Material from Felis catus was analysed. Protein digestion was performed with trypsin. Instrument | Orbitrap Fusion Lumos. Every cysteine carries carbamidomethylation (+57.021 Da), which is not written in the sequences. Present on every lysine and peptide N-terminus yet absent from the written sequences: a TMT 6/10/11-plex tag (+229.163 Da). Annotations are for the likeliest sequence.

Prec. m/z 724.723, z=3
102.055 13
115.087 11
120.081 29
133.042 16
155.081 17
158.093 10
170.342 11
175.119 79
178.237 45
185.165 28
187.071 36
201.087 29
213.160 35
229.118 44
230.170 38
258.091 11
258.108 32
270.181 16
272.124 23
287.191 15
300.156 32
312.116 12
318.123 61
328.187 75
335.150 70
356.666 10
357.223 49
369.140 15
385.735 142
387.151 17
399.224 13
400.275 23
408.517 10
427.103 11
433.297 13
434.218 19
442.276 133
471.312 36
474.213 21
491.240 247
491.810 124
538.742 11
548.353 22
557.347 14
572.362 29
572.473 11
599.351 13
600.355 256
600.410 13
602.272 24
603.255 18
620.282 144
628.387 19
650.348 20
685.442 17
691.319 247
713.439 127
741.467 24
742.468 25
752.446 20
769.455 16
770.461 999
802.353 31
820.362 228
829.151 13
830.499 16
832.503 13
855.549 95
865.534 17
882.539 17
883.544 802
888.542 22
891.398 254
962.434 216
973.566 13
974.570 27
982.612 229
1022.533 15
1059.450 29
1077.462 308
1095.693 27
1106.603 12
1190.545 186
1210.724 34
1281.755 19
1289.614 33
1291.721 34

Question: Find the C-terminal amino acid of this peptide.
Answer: That is arginine (R).

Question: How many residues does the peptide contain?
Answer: 19 residues long.

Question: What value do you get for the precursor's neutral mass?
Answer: That works out to 2171.147 Da: (m/z − 1.00728) × 3.

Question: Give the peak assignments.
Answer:
175.119 → y1
335.150 → y2
434.218 → y3
491.240 → y4
620.282 → y5
691.319 → y6
820.362 → y7
891.398 → y8
962.434 → y9
1077.462 → y10
1190.545 → y11
1289.614 → y12
287.191 → b1
400.275 → b2
471.312 → b3
600.355 → b4
713.439 → b5
770.461 → b6
883.544 → b7
982.612 → b8
1095.693 → b9
1210.724 → b10
1281.755 → b11
158.093 → y1-NH3
318.123 → y2-NH3
474.213 → y4-NH3
602.272 → y5-H2O
603.255 → y5-NH3
802.353 → y7-H2O
1059.450 → y10-H2O
752.446 → b6-H2O
865.534 → b7-H2O
572.362 → a4
685.442 → a5
742.468 → a6
855.549 → a7
185.165 → LV-CO internal
187.071 → DA internal
201.087 → AE internal
213.160 → LV internal
229.118 → LD internal
258.108 → DAA internal
270.181 → GLV internal
272.124 → AAE internal
300.156 → ELG internal
328.187 → VLD internal
387.151 → DAAE internal
399.224 → VLDA internal
102.055 → imm E
133.042 → imm C(cam)
230.170 → cleaved tag

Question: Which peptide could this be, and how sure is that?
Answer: GLAELGLVLDAAEAEGVCR
Match confidence: 0.99

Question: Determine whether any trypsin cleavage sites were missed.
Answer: No site was missed.

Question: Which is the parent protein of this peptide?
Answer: EF-hand domain-containing protein (CAPS, A0ABI7ZWB9), residues 98 to 116.

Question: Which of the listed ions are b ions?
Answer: b1, b2, b3, b4, b5, b6, b7, b8, b9, b10 and b11.

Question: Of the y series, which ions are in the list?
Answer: y1, y2, y3, y4, y5, y6, y7, y8, y9, y10, y11 and y12.